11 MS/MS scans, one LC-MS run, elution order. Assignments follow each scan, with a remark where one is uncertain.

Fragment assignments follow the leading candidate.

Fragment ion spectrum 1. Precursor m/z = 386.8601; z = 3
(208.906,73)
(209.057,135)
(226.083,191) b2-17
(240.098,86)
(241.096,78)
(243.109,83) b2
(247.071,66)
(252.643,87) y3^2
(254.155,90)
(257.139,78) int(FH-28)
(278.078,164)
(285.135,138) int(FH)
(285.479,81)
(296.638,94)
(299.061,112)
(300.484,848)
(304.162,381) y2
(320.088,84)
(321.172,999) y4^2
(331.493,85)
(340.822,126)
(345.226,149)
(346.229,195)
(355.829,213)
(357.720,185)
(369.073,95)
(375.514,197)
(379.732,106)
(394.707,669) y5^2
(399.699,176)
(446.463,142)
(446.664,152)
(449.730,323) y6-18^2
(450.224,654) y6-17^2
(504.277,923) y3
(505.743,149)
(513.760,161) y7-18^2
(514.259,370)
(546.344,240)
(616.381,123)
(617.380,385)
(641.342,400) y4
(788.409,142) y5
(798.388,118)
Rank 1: NQQFHK(+72.02)ER [more likely than not, 75%] or another sequence or form [less likely, 25%]
Measured neutral mass: 1157.558 Da

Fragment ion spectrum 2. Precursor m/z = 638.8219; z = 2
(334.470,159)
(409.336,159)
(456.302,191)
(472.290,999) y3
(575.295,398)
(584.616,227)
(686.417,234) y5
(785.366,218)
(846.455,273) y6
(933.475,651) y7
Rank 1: ASGQSC(+57.02)TLPK(+72.02)R [about even, 40%] or another sequence or form [about even, 60%]
Measured neutral mass: 1275.629 Da

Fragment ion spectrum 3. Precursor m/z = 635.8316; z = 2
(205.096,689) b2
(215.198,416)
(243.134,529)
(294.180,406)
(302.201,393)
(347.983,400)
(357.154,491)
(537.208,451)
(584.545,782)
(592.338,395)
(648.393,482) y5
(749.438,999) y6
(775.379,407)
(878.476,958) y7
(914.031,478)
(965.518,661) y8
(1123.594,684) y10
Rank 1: FGTSETSK(+72.02)TLK [highly likely, 85%] or another sequence or form [less likely, 15%]
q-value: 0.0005 | From protein: E3 SUMO-protein ligase RanBP2 (RANBP2, P49792) | Species: Homo sapiens | Measured neutral mass: 1269.649 Da

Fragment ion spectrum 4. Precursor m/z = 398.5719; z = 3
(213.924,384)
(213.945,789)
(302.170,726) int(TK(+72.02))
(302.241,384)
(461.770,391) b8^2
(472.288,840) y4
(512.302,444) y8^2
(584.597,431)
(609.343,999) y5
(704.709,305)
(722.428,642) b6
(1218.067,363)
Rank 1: GLTK(+72.02)IHSLPR [about even, 40%] or another sequence or form [about even, 60%]
Measured neutral mass: 1192.694 Da

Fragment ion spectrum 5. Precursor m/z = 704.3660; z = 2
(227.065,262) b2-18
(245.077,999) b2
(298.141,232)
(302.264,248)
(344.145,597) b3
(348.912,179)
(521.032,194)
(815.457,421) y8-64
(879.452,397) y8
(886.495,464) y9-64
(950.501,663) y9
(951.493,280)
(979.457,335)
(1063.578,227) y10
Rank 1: EDVLAGM(+15.99)SGK(+72.02)AIK as its M+1 isotope [less likely, 35%] or another sequence or form [more likely than not, 65%]
Measured neutral mass: 1406.717 Da (M+1 peak)

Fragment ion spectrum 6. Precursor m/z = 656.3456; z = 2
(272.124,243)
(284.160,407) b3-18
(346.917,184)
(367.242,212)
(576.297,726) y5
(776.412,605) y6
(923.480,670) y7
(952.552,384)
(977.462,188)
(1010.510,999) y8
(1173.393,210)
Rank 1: TSLSFK(+72.02)SDQVK [about even, 40%] or another sequence or form [about even, 60%]
Measured neutral mass: 1310.677 Da

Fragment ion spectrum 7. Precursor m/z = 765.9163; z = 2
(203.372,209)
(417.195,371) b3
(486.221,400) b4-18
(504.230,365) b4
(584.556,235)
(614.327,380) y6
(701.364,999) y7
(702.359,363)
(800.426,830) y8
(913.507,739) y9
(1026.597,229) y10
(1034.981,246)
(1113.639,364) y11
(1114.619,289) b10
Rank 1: TDK(+72.02)SILVSPTGPSR as its M+1 isotope [highly likely, 90%]
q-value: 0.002 | From protein: Ribosomal RNA processing protein 1 homolog B (RRP1B, Q14684) | Species: Homo sapiens | Measured neutral mass: 1529.818 Da (M+1 peak)

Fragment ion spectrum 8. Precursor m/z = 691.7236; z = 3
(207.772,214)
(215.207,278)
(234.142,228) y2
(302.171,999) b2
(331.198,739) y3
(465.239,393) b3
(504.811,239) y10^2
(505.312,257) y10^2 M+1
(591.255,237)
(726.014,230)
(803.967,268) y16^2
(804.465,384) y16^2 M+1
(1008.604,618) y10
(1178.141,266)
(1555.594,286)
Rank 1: TK(+72.02)YPTQSGKPPLLVSAPSK as its M+2 isotope [about even, 40%] or another sequence or form [about even, 60%]
Measured neutral mass: 2072.149 Da (M+2 peak)

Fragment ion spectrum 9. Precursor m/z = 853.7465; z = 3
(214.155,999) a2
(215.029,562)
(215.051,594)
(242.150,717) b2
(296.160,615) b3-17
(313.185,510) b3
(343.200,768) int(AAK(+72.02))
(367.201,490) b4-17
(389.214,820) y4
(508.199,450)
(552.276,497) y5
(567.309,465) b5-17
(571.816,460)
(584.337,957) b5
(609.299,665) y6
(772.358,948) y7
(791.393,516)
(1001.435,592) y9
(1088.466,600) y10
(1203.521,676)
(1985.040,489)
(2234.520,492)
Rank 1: QIAAK(+72.02)IGGDAGTSLNSNDYGYGGQK as its M+2 isotope [about even, 40%] or another sequence or form [about even, 60%]
Measured neutral mass: 2558.218 Da (M+2 peak)

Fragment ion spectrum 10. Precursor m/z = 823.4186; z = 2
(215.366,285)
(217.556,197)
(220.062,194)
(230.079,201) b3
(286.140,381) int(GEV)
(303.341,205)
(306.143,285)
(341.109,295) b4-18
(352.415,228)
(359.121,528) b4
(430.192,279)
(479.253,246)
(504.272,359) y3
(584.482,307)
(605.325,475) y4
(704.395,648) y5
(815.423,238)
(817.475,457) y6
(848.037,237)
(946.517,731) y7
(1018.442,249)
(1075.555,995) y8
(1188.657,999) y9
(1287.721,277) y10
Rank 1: GDGEVLEEIVTK(+72.02)ER [highly likely, 90%]
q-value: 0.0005 | From protein: ADP-ribosylation factor-like protein 6-interacting protein 4 (ARL6IP4, Q66PJ3) | Species: Homo sapiens | Measured neutral mass: 1644.823 Da

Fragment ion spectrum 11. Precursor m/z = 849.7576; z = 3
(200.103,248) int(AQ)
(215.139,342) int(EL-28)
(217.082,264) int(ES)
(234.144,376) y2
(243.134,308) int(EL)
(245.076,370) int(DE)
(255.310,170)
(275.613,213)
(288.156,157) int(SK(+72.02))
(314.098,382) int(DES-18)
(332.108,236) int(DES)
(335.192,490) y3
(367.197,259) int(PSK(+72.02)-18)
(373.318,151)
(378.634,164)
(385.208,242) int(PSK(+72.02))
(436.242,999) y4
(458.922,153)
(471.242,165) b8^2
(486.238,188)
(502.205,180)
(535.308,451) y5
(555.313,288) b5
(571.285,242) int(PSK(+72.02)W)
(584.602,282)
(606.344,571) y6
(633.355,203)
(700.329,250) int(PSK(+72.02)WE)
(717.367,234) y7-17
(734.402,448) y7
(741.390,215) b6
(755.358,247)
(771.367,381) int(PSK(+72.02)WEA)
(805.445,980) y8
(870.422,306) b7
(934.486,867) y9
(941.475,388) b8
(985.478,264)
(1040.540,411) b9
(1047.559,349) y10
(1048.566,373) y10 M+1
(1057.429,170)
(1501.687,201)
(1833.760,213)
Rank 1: VAPSK(+72.02)WEAVDESELEAQAVTTSK [more likely than not, 65%] or another sequence or form [less likely, 35%]
Measured neutral mass: 2546.251 Da

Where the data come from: The material is from Homo sapiens. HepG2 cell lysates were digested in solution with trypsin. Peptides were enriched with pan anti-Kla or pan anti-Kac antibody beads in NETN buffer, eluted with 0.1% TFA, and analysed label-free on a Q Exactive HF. Experimental condition: strain: HepG2; material: cells; health: hepatoblastoma; genotype: wild type; extract: lysine lactylation peptide enrichment (pan anti-Kla). Digestion was done with trypsin. Mass spectrometer: Q Exactive HF. Fragmentation method: HCD.